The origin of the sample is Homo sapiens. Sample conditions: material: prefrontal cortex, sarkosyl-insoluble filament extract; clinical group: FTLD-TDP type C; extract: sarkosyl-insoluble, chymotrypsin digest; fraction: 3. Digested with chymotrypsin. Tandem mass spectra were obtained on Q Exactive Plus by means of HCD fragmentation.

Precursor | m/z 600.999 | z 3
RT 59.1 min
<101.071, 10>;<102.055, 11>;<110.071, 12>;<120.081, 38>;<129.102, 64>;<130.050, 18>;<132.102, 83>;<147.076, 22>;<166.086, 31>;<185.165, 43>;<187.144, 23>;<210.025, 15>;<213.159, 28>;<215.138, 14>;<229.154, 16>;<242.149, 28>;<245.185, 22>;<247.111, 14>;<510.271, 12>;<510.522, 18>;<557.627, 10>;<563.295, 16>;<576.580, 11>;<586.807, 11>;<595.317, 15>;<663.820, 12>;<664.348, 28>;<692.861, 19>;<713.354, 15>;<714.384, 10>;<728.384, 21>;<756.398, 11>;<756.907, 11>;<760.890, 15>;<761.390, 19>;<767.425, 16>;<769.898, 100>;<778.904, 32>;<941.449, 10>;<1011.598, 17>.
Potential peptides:
1. IVDGRGKATISNDGATIL, probability 90%
Modified residues: none; Matched intensity: 48%; Backbone bonds with an ion: 7 of 17; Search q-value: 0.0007; Precursor neutral mass: 1799.975 Da; Stretches of unproven order: I1-V2, D3-I10, S11-D13
Ion assignments:
* 132.10 = y1
* 185.17 = a2
* 187.14 = internal TI-CO
* 213.16 = b2
* 215.14 = internal TI
* 245.19 = y2
* 595.32 = parent-NH3+++
* 664.35 = b13++
* 692.86 = b14++
* 728.38 = b15++
* 769.90 = b16-H2O++
* 778.90 = b16++
* 1011.60 = b10